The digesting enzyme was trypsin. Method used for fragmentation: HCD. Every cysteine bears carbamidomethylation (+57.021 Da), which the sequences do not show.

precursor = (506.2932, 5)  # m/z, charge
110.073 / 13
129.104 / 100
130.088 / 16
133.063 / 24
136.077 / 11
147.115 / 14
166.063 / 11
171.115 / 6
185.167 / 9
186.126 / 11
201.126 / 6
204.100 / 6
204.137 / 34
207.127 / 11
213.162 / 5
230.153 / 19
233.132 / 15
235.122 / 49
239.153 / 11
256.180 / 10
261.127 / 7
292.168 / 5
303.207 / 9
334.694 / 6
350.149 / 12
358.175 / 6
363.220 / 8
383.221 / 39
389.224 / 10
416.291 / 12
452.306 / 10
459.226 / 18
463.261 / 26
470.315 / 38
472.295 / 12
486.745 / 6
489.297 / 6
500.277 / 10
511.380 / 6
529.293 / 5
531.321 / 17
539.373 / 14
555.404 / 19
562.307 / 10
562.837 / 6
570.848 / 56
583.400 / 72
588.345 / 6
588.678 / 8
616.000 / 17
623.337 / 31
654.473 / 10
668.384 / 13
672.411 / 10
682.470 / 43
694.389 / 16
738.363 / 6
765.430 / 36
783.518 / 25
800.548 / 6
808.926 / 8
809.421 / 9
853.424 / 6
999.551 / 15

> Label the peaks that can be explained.
y1+ +K (147.115) | y2+ +G (204.137) | y3+ +V (303.207) | y4+ +L (416.291) | y5+ +D (531.321) | y6+ +H (668.384) | y6++ (334.694) | y7+ +P (765.430) | y7++ (383.221) | y9+ +PH (999.551) | y9++ (500.277) | y12++ +PYK (694.389) | y12+++ (463.261) | y14++ +ND (808.926) | y16+++ +TK (616.000) | b2+ +VR (256.180) | b4+ +IT (470.315) | b5+ +L (583.400) | b6+ +V (682.470) | b7+ +T (783.518) | b10++ +KND (570.848) | b15+++ (588.345) | y1-H2O+ (129.104) | y1-NH3+ (130.088) | y2-H2O+ (186.126) | b2-NH3+ (239.153) | b4-H2O+ (452.306) | a5+ (555.404) | a6+ (654.473) | int LV-CO (185.167) | int VT (201.126) | int PH-CO (207.127) | int LV (213.162) | int TK (230.153) | int PY-CO (233.132) | int PH (235.122) | int PY (261.127) | int YK (292.168) | int PHD (350.149) | int KND (358.175) | int KPH (363.220) | int PYK (389.224) | int TKND (459.226) | int PHDLV (562.307) | int PYKPH (623.337) | H immonium (110.073) | Y immonium (136.077) | b15+++ isotope (588.678) | y14++ isotope (809.421)

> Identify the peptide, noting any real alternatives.
VRITLVTKNDPYKPHPHDLVGK
Match probability: 0.99

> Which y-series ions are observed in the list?
y1, y2, y3, y4, y5, y6, y7, y9, y12, y14 and y16.